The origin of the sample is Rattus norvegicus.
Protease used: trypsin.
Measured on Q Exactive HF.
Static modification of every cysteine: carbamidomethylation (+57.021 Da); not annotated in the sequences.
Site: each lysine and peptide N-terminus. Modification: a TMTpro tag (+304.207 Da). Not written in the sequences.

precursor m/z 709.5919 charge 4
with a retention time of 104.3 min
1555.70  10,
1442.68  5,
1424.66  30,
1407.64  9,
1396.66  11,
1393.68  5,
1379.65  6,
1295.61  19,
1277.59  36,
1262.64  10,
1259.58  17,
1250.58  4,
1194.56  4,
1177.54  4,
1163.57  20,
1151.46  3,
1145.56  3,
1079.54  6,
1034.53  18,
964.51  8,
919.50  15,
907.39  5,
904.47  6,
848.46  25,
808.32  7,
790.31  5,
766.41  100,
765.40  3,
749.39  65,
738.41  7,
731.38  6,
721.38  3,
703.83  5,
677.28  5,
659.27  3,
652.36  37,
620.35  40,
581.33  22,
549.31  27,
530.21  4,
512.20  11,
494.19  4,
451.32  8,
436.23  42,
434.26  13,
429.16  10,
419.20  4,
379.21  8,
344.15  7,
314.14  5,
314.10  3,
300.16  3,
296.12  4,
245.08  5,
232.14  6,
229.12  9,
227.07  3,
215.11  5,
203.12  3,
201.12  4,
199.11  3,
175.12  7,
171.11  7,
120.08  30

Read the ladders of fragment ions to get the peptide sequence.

The neutral mass is 2834.338 Da for the 4+ precursor at m/z 709.5919.

y ladder (C-terminus first), start = water + proton (19.018):
y1 175.12: +156.10 = R
y2 232.14: +57.02 = G
y3 379.21: +147.07 = F
y4 436.23: +57.02 = G
y5 549.31: +113.08 = L/I
y6 620.35: +71.04 = A
y7 749.39: +129.04 = E
y8 848.46: +99.07 = V
y9 919.50: +71.04 = A
y10 1034.53: +115.03 = D
y11 1163.57: +129.04 = E
y12 1262.64: +99.07 = V
y13 1393.68: +131.04 = M
Delta (MH+ - last y): 1441.67 = a stretch that the mass alone does not identify

From a start of one proton (1.007), the b ions read from the N-terminal end:
b1 434.26: +433.25 = E with the terminal +304.21
b2 581.33: +147.07 = F
b3 652.36: +71.03 = A
b4 766.41: +114.05 = N
b6 964.51: +198.10 = a gap, perhaps P + T
b7 1079.54: +115.03 = D
b8 1194.56: +115.02 = D
b9 1295.61: +101.05 = T
b10 1442.68: +147.07 = F

The steps fix EFAN[gap 198.10]DDTFMVEDAVEALGFGR, where a mass stands for residues that they leave open. L stands for leucine or isoleucine, which have the same mass.

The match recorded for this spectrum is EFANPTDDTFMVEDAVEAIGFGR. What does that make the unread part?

Gap 198.10 -> PT (198.100)
Whole peptide: calculated 2834.339 Da, measured 2834.338.

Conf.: near certain
Matched peaks: immonium F (120.08), AV internal (171.11), y1+ (175.12), PT internal (199.11), VE-CO internal (201.12), y2-NH3+ (215.11), ED-H2O internal (227.07), VE internal (229.12), y2+ (232.14), ED internal (245.08), PTD-H2O internal (296.12), AVE internal (300.16), PTD internal (314.14), VED internal (344.15), y3+ (379.21), y4-NH3+ (419.20), PTDD internal (429.16), b1+ (434.26), y4+ (436.23), PTDDT internal (530.21), y5+ (549.31), b2+ (581.33), y6+ (620.35), b3+ (652.36), PTDDTF internal (677.28), y7-H2O+ (731.38), a4+ (738.41), y7+ (749.39), b4+ (766.41), y8+ (848.46), y9+ (919.50), b6+ (964.51), y10+ (1034.53), b7+ (1079.54), y11-H2O+ (1145.56), y11+ (1163.57), b8-NH3+ (1177.54), b8+ (1194.56), y12+ (1262.64), b9-H2O+ (1277.59), b9+ (1295.61), y13+ (1393.68), b10-H2O+ (1424.66), b10+ (1442.68), b11-H2O+ (1555.70)